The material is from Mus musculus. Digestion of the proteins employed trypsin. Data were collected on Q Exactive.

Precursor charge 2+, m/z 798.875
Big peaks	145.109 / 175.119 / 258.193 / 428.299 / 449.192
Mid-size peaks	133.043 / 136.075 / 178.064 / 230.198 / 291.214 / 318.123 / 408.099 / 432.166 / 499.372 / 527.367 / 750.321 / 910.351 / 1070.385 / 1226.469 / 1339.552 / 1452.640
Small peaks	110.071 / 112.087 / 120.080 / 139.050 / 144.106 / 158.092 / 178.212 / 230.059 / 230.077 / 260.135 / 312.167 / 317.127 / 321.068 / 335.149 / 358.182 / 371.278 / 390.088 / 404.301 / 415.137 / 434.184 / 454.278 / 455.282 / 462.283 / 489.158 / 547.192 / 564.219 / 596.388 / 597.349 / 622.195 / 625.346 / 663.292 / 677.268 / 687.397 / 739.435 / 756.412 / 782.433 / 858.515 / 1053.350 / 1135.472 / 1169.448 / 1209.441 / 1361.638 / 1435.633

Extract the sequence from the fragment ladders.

Precursor at m/z 798.875 and 2+, hence neutral mass 1595.735 Da.

y ladder from the C-terminus, baseline water + proton = 19.018:
y1 175.119: +156.101 = R
y2 335.149: +160.030 = C(+57.02)
y3 449.192: +114.043 = N
y4 564.219: +115.027 = D
y5 663.292: +99.073 = V
y6 750.321: +87.029 = S
y7 910.351: +160.030 = C(+57.02)
y8 1070.385: +160.034 = C(+57.02)
y9 1169.448: +99.063 = V
y10 1226.469: +57.021 = G
y11 1339.552: +113.083 = L/I
From: last y ion; to: whole peptide (MH+); difference: 257.19 = L/I with the terminal +144.10

b series, N-terminal end first, starting from the mass of a proton (1.007):
b1 258.193: +257.186 = L/I with the terminal +144.10
b2 371.278: +113.085 = L/I
b3 428.299: +57.021 = G
b4 527.367: +99.068 = V
b5 687.397: +160.030 = C(+57.02)

[+144.1021]-LLGVC[+57.0215]C[+57.0215]SVDNC[+57.0215]R, calculated mass 1595.734 Da, is the peptide that was matched. Telling L from I takes more than these masses.

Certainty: 99%
Fragment assignments: imm. R-NH3 112.087 | imm. C(cam) 133.043 | cleaved tag 145.109 | y1-NH3+ 158.092 | y1+ 175.119 | internal DN 230.077 | a1+ 230.198 | b1+ 258.193 | internal GVC[+57.0215] 317.127 | y2-NH3+ 318.123 | internal C[+57.0215]C[+57.0215] 321.068 | y2+ 335.149 | b2+ 371.278 | internal C[+57.0215]C[+57.0215]S-H2O 390.088 | internal C[+57.0215]C[+57.0215]S 408.099 | b3+ 428.299 | y3-NH3+ 432.166 | y3+ 449.192 | a4+ 499.372 | b4+ 527.367 | y4-NH3+ 547.192 | y4+ 564.219 | y5+ 663.292 | b5+ 687.397 | y6+ 750.321 | y7+ 910.351 | y8-NH3+ 1053.350 | y8+ 1070.385 | y9+ 1169.448 | y10-NH3+ 1209.441 | y10+ 1226.469 | y11+ 1339.552